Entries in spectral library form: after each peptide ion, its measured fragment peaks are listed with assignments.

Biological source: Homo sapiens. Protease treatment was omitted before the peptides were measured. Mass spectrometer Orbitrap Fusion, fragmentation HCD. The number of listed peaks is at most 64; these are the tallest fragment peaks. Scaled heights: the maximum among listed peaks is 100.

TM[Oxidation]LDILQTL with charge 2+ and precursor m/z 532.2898
84.044 / 21 "Q-17 immonium" | 84.081 / 7 | 86.096 / 100 "L/I immonium" | 101.071 / 20 "Q immonium" | 110.071 / 10 | 118.086 / 4 | 120.081 / 7 | 124.039 / 4 | 129.102 / 7 | 132.102 / 30 "y_1"
143.118 / 7 | 150.055 / 9 | 151.063 / 7 | 157.097 / 5 | 167.081 / 5 | 173.128 / 13 | 173.484 / 7 | 185.092 / 7 "b_2-64" | 187.144 / 7 | 201.123 / 11 "internal LD-28"
214.053 / 14 | 215.139 / 9 "y_2-18" | 229.118 / 7 "internal LD" | 231.080 / 4 "b_2-18" | 233.149 / 58 "y_2" | 239.095 / 7 | 242.150 / 5 "internal LQ" | 249.090 / 26 "b_2" | 298.176 / 4 "b_3-64" | 314.208 / 5
326.171 / 6 | 342.202 / 4 "internal LDI" | 343.198 / 9 "y_3-18" | 361.208 / 6 "y_3" | 362.174 / 5 "b_3" | 369.122 / 4 | 376.153 / 4 "internal M[Oxidation]LD" | 397.121 / 5 | 416.720 / 11 | 456.281 / 4 "y_4-18"
458.237 / 5 | 459.190 / 5 "b_4-18" | 467.243 / 24 | 477.201 / 20 "b_4" | 479.201 / 6 | 514.778 / 5 | 515.276 / 10 | 523.785 / 81 | 562.290 / 5 "a_5" | 563.293 / 5
573.278 / 4 | 590.286 / 17 "b_5" | 591.288 / 20 | 703.369 / 6 "b_6" | 704.372 / 17 | 798.479 / 6 | 814.419 / 7 | 814.521 / 7 | 822.451 / 4 | 831.429 / 8 "b_7"
832.430 / 29 | 865.415 / 5 | 915.464 / 4 | 933.477 / 7
Est. probability: 99%

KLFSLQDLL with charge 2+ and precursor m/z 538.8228
84.045 / 8 "Q-17 immonium" | 84.081 / 25 "K-17 immonium" | 86.092 / 3 | 86.094 / 4 | 86.097 / 100 "L/I immonium" | 92.495 / 2 | 101.071 / 6 "Q immonium" | 120.081 / 9 "F immonium" | 129.103 / 18 | 132.103 / 39 "y_1"
136.076 / 3 | 173.130 / 3 "internal SL-28" | 173.486 / 2 | 197.130 / 2 | 197.166 / 2 | 201.125 / 10 "internal SL" | 224.178 / 2 "b_2-18" | 227.068 / 3 | 229.120 / 5 "internal DL" | 231.151 / 4
233.166 / 2 "internal LF-28" | 242.152 / 3 "internal LQ" | 242.188 / 4 "b_2" | 244.094 / 7 "internal QD" | 245.188 / 8 "y_2" | 261.162 / 3 "internal LF" | 299.064 / 4 | 301.062 / 4 | 329.184 / 2 "internal SLQ" | 330.184 / 3 "internal LFS-18"
340.153 / 2 | 348.194 / 2 "internal LFS" | 357.180 / 5 "internal LQD" | 360.215 / 2 "y_3" | 371.247 / 2 "b_3-18" | 389.258 / 10 "b_3" | 416.735 / 6 "b_7^2" | 444.214 / 4 "internal SLQD" | 458.280 / 4 "b_4-18" | 459.280 / 12
470.265 / 2 "y_4-18" | 473.278 / 13 "b_8^2" | 476.291 / 5 "b_4" | 488.276 / 4 "y_4" | 505.109 / 2 | 517.532 / 3 | 522.142 / 2 | 529.820 / 6 "parent-18^2" | 534.912 / 2 | 557.299 / 2
561.381 / 3 "a_5" | 571.365 / 3 "b_5-18" | 589.376 / 14 "b_5" | 591.282 / 4 | 606.402 / 2 | 688.393 / 3 "y_6" | 704.366 / 3 | 717.435 / 11 "b_6" | 719.333 / 2 | 815.440 / 2 "b_7-17"
817.452 / 3 "y_7-18" | 832.462 / 61 "b_7" | 917.555 / 2 "a_8" | 945.547 / 40 "b_8"
Est. probability: 99%

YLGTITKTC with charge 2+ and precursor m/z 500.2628
84.044 / 7 | 84.081 / 18 "K-17 immonium" | 86.096 / 100 "L/I immonium" | 110.071 / 4 | 118.086 / 4 | 119.049 / 3 | 129.102 / 50 | 132.102 / 7 | 136.076 / 89 "Y immonium" | 173.129 / 13
173.481 / 3 | 175.108 / 5 | 183.113 / 4 | 187.144 / 4 "internal TI-28" | 200.103 / 3 | 201.124 / 16 | 203.103 / 3 | 212.140 / 3 "internal TK-18" | 215.139 / 4 "internal TI" | 219.134 / 3
223.075 / 5 "y_2" | 226.155 / 18 | 230.150 / 18 "internal TK" | 231.098 / 5 | 249.160 / 54 "a_2" | 254.150 / 8 "internal LGT-18" | 260.197 / 5 | 272.161 / 3 "internal LGT" | 277.155 / 23 "b_2" | 351.170 / 6 "y_3"
355.198 / 4 | 357.250 / 17 | 373.209 / 7 "internal GTIT" | 391.725 / 13 | 400.730 / 3 | 435.236 / 3 | 439.753 / 4 "b_8^2" | 452.218 / 7 "y_4" | 471.293 / 8 | 482.778 / 27
488.929 / 3 | 490.798 / 3 | 491.259 / 16 "parent-18^2" | 491.298 / 4 | 491.784 / 10 | 510.265 / 3 | 565.302 / 6 "y_5" | 570.362 / 9 | 602.353 / 5 | 666.351 / 3 "y_6"
671.867 / 3 | 699.405 / 9 | 705.361 / 5 "y_7-18" | 713.338 / 3 | 723.372 / 53 "y_7" | 777.450 / 3 "b_7" | 781.419 / 4 | 800.452 / 36 | 826.422 / 6 | 836.455 / 5 "y_8"
851.462 / 4 | 868.453 / 3 | 869.470 / 3 | 887.484 / 31
Est. probability: 99%

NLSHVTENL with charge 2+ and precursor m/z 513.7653
84.044 / 12 "E-18 immonium" | 84.081 / 12 | 86.096 / 100 "L/I immonium" | 87.055 / 14 "a_1" | 88.039 / 8 | 101.071 / 7 | 102.055 / 6 "E immonium" | 110.071 / 31 "H immonium" | 120.081 / 4 | 129.102 / 17
132.102 / 18 "y_1" | 155.118 / 4 | 157.134 / 7 | 173.128 / 13 "internal LS-28" | 180.102 / 6 | 183.113 / 7 "internal LS-18" | 185.128 / 5 | 200.139 / 24 "a_2" | 201.123 / 6 "internal LS" | 212.092 / 4
225.098 / 15 "internal SH" | 228.134 / 13 "b_2" | 229.118 / 7 "y_2-17" | 237.135 / 6 "internal HV" | 246.145 / 11 "y_2" | 285.661 / 5 | 324.167 / 7 "internal SHV" | 392.727 / 4 | 407.204 / 4 | 433.256 / 7
434.215 / 6 "b_4-18" | 441.235 / 5 | 448.217 / 17 "b_8^2" | 448.712 / 13 | 450.240 / 14 | 452.225 / 10 "b_4" | 458.753 / 9 | 484.288 / 4 | 491.254 / 9 | 496.247 / 4
500.272 / 14 | 504.760 / 10 "parent-18^2" | 505.254 / 18 "parent-17^2" | 523.299 / 4 "a_5" | 542.320 / 7 | 551.294 / 13 "b_5" | 570.315 / 21 | 598.331 / 5 | 652.341 / 7 "b_6" | 669.285 / 6
683.406 / 6 | 711.413 / 4 | 763.370 / 7 "b_7-18" | 764.438 / 4 | 765.439 / 4 | 781.382 / 20 "b_7" | 799.392 / 13 "y_7" | 826.375 / 5 | 841.403 / 4 | 878.399 / 4 "b_8-17"
879.389 / 4 | 895.425 / 27 "b_8" | 896.412 / 49 | 899.471 / 8
Est. probability: 99%

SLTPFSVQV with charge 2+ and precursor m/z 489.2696
84.044 / 21 "Q-17 immonium" | 86.096 / 57 "L/I immonium" | 87.055 / 5 | 101.071 / 17 "Q immonium" | 118.086 / 30 "y_1" | 120.081 / 25 "F immonium" | 132.102 / 30 | 136.076 / 4 | 159.113 / 4 "internal SV-28" | 171.113 / 3 "internal TP-28"
173.128 / 100 "a_2" | 183.113 / 13 "b_2-18" | 187.108 / 5 "internal SV" | 195.113 / 5 | 197.129 / 7 "internal LT-18" | 199.108 / 6 "internal TP" | 201.123 / 51 "b_2" | 215.139 / 4 "internal LT" | 217.134 / 18 "internal PF-28" | 219.134 / 13
226.119 / 4 | 227.103 / 8 | 228.134 / 24 "y_2-18" | 229.118 / 20 "y_2-17" | 235.108 / 3 "internal FS" | 243.134 / 7 | 245.129 / 12 "internal PF" | 246.145 / 16 "y_2" | 296.161 / 4 | 302.171 / 26 "b_3"
314.150 / 22 "internal PFS-18" | 324.156 / 13 | 332.161 / 15 "internal PFS" | 345.213 / 4 "y_3" | 346.176 / 3 "internal TPF" | 348.192 / 5 | 357.695 / 7 | 358.197 / 9 | 413.218 / 8 | 415.197 / 5
421.724 / 5 | 430.729 / 5 | 431.230 / 7 "internal PFSV" | 455.250 / 36 | 480.262 / 5 "parent-18^2" | 504.245 / 6 | 514.266 / 6 | 542.282 / 5 | 546.293 / 4 "b_5" | 559.288 / 8 "internal PFSVQ"
597.304 / 4 | 615.314 / 11 "b_6-18" | 633.325 / 8 "b_6" | 660.335 / 7 | 676.366 / 31 "y_6" | 696.371 / 6 | 714.381 / 15 "b_7-18" | 732.392 / 8 "b_7" | 760.421 / 5 | 776.382 / 7
777.410 / 15 "y_7" | 842.439 / 10 "b_8-18" | 845.403 / 11 | 860.450 / 13 "b_8"
Est. probability: 99%